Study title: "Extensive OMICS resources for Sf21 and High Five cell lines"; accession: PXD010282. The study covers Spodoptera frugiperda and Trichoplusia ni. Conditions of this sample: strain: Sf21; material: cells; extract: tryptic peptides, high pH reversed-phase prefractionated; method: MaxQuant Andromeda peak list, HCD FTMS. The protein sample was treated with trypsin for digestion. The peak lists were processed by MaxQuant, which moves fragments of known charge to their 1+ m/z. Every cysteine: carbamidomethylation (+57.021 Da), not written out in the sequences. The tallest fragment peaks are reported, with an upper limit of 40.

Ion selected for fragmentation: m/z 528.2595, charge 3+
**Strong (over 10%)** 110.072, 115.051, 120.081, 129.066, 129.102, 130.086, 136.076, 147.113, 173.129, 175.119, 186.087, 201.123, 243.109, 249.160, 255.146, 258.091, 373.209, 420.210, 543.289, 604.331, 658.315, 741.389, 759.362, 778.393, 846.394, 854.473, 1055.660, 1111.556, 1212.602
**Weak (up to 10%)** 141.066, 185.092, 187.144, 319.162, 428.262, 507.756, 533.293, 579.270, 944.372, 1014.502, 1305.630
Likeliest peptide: GAGGQTPCIHALTGDK (99%)
Mods: only the fixed ones; Error: -0.2 ppm; Matched intensity: 45%; Cleavages seen: 13 of 15; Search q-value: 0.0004; Precursor neutral mass: 1581.757 Da
Identified fragments:
| m/z | ion |
|---|---|
| 1111.56 | y10 |
| 129.10 | y1-H2O |
| 129.07 | b2 |
| 147.11 | y1 |
| 741.39 | y7 |
| 110.07 | H immonium |
| 130.09 | y1-NH3 |
| 243.11 | b4 |
| 604.33 | y6 |
| 186.09 | b3 |
| 420.21 | y4 |
| 1212.60 | y11 |
| 854.47 | y8 |
| 533.29 | y5 |
| 319.16 | y3 |
| 507.76 | y9++ |
| 1014.50 | y9 |
| 579.27 | int. PCIHA |